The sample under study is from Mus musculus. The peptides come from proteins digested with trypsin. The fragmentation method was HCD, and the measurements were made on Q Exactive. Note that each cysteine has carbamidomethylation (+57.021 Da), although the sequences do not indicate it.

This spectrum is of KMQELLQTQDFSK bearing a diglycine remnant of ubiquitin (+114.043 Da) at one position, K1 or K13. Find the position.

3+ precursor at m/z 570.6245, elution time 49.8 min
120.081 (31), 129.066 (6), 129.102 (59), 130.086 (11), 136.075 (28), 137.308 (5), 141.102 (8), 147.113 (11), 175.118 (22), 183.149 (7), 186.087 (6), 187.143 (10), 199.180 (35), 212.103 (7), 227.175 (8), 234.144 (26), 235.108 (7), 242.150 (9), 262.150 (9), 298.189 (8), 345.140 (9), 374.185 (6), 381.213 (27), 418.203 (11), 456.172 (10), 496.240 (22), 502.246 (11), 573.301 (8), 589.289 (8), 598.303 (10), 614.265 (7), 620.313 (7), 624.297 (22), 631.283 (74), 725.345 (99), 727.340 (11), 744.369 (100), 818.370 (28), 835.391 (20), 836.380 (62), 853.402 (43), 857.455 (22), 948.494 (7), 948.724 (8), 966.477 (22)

K1 bears the modification, and the peptide is K[+114.0429]MQELLQTQDFSK. Ion(s) b4 at 631.283, b5 at 744.369 and y7 at 853.402: match for K1, no match for K13.

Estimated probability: 99%
Fragment ions: {"120.081": "F immonium", "129.102": "y1-H2O", "130.086": "y1-NH3", "147.113": "y1", "199.180": "int LL-CO", "227.175": "int LL", "234.144": "y2", "235.108": "int FS", "242.150": "int LQ", "345.140": "int TQD", "374.185": "b2", "381.213": "y3", "418.203": "y7-H2O(2+)", "496.240": "y4", "502.246": "b3", "614.265": "b4-NH3", "624.297": "y5", "631.283": "b4", "725.345": "y6", "727.340": "b5-NH3", "744.369": "b5", "835.391": "y7-H2O", "836.380": "y7-NH3", "853.402": "y7", "857.455": "b6"}